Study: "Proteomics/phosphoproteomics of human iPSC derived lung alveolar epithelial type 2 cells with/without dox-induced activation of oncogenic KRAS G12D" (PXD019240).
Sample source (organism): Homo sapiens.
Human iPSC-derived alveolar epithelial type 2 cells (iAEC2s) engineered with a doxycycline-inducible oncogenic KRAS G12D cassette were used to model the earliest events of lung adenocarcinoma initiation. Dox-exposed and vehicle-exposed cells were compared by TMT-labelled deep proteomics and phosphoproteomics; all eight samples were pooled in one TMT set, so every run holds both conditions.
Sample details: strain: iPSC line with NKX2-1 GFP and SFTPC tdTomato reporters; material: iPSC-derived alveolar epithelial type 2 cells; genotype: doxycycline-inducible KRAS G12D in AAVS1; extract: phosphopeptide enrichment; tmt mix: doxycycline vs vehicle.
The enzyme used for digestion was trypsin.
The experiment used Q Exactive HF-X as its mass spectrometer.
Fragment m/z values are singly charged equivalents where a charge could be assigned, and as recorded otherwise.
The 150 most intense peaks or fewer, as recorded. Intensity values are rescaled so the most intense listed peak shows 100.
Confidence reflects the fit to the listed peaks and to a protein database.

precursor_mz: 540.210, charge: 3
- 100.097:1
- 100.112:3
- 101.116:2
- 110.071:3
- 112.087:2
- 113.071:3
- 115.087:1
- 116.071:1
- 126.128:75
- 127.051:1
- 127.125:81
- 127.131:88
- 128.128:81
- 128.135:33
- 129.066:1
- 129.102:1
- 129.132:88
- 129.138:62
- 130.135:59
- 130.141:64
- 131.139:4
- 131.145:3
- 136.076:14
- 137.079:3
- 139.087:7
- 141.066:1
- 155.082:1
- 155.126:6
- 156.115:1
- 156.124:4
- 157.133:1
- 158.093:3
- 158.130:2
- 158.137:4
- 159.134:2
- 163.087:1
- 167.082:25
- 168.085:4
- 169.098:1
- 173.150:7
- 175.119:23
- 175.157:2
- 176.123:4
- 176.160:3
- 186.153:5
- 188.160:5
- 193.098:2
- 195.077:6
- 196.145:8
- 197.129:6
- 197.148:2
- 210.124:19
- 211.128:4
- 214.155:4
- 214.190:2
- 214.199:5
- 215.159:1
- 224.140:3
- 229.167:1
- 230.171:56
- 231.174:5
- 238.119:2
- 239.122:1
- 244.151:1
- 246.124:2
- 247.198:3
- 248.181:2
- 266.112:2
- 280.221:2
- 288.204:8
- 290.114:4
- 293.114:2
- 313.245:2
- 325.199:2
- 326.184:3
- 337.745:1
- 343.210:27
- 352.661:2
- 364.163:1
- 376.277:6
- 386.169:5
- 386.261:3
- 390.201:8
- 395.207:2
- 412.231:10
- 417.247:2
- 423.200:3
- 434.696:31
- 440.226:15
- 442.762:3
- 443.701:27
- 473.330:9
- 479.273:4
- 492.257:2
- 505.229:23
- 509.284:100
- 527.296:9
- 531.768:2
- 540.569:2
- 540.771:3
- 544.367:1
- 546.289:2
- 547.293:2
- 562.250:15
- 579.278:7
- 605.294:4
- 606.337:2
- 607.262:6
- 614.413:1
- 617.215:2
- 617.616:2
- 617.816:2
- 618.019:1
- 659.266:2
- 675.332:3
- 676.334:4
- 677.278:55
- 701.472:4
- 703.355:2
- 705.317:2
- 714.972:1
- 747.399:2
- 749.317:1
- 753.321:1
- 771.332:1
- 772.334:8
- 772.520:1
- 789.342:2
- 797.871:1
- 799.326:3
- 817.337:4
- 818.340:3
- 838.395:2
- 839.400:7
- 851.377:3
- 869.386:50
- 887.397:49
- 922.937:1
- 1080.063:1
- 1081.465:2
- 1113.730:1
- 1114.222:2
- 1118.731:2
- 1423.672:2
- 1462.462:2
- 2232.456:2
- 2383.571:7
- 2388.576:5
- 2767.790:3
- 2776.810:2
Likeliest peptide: (+229.16)-C(+57.02)DGDAS(+79.97)PPS(+79.97)PAR, probability 99%
Modifications: a TMT 6/10/11-plex tag on the N-terminus, carbamidomethylation on C1, phosphorylation on S6 and phosphorylation on S9; Monoisotopic mass: 1617.6098 Da; Bonds covered: 8 of 11; From protein: Histone RNA hairpin-binding protein (SLBP, Q14493); Protein positions: 15-26; Organism: Homo sapiens; Stretches of unproven order: A5-S6, P8-S9, P10-A11
Fragment ions: 112.09 -> immonium R-NH3 | 126.13 -> tag reporter | 127.13 -> tag reporter | 127.13 -> tag reporter | 128.13 -> tag reporter | 128.14 -> tag reporter | 129.13 -> tag reporter | 129.14 -> tag reporter | 130.14 -> tag reporter | 130.14 -> tag reporter | 131.14 -> tag reporter | 131.15 -> tag reporter | 158.09 -> y1-NH3 | 175.12 -> y1 | 176.12 -> y1 isotope | 230.17 -> intact tag | 231.17 -> intact tag isotope | 325.20 -> y3-H2O | 326.18 -> y3-NH3 | 343.21 -> y3 | 352.66 -> y6++ | 390.20 -> b1 | 412.23 -> y4-H3PO4 | 505.23 -> b2 | 509.28 -> y5-H3PO4 | 562.25 -> b3 | 606.34 -> y6-H3PO4 | 607.26 -> y5 | 659.27 -> b4-H2O | 677.28 -> b4 | 817.34 -> b6-H3PO4 | 818.34 -> b6-H3PO4 isotope